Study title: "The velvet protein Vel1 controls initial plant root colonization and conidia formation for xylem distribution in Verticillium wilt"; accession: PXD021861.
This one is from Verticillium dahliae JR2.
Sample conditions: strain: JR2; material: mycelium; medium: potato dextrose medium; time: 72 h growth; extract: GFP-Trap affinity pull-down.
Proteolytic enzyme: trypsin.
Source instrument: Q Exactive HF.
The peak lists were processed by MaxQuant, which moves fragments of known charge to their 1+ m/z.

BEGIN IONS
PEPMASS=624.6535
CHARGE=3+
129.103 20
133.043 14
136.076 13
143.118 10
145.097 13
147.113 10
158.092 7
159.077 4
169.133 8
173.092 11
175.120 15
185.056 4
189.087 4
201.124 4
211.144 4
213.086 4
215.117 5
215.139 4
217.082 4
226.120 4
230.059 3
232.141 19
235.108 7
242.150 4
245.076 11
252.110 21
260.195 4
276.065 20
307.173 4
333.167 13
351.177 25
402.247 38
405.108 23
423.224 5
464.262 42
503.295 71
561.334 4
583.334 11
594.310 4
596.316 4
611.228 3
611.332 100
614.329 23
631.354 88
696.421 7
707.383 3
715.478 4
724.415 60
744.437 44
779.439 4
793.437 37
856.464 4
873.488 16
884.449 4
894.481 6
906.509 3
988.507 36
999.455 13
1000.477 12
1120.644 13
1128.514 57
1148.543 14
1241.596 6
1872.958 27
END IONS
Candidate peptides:
1. HNVLFIC(+57.02)DEIQTGIGR (prob. 0.99)
Intensity explained: 76%
Bond coverage: 13 of 15
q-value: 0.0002
Protein match: Ornithine aminotransferase (BJF96_g1823, A0A2J8F4Y4)
Location: 250-265
Precursor neutral mass: 1870.939 Da
Residues whose order the peaks leave open: H1-N2, G13-I14
Explained peaks:
| m/z | ion |
|---|---|
| 175.120 | y1 |
| 232.141 | y2 |
| 402.247 | y4 |
| 503.295 | y5 |
| 631.354 | y6 |
| 744.437 | y7 |
| 873.488 | y8 |
| 988.507 | y9 |
| 1148.543 | y10 |
| 252.110 | b2 |
| 351.177 | b3 |
| 464.262 | b4 |
| 611.332 | b5 |
| 724.415 | b6 |
| 884.449 | b7 |
| 1128.514 | b9 |
| 1241.596 | b10 |
| 158.092 | y1-NH3 |
| 215.117 | y2-NH3 |
| 614.329 | y6-NH3 |
| 307.173 | y6-H2O 2+ |
| 856.464 | y8-NH3 |
| 333.167 | b3-H2O |
| 594.310 | b5-NH3 |
| 707.383 | b6-NH3 |
| 583.334 | a5 |
| 696.421 | a6 |
| 159.077 | int(TG) |
| 217.082 | int(DE-CO) |
| 242.150 | int(IQ) |
| 245.076 | int(DE) |
| 276.065 | int(C(+57.02)D) |
| 405.108 | int(C(+57.02)DE) |
| 133.043 | Imm-C(cam) |